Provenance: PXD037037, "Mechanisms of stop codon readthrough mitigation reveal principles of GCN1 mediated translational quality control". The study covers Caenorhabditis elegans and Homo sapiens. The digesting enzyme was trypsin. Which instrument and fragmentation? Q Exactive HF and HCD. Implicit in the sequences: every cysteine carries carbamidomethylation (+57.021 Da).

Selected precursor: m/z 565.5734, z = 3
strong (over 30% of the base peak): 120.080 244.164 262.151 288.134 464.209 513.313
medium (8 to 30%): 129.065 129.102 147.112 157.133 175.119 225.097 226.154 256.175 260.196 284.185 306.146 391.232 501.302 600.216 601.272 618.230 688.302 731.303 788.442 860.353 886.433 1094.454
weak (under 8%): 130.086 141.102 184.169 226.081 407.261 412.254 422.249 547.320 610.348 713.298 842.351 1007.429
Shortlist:
* ECGRDLEFSHSDSR - 0.90
Calculated mass: 1693.7114 Da
Precursor mass error: -7.7 ppm
Intensity explained: 50%
Bond coverage: 8 of 13
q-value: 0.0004
Protein's organism: Homo sapiens
Residues whose order the peaks leave open: E1-D5, S11-D12
Matched peaks: 120.080 imm. F, 175.119 y1, 225.097 int SH, 262.151 y2, 464.209 y4, 600.216 b5-H2O, 601.272 y5, 618.230 b5, 688.302 y6, 713.298 b6-H2O, 731.303 b6, 842.351 b7-H2O, 860.353 b7, 1007.429 b8, 1094.454 b9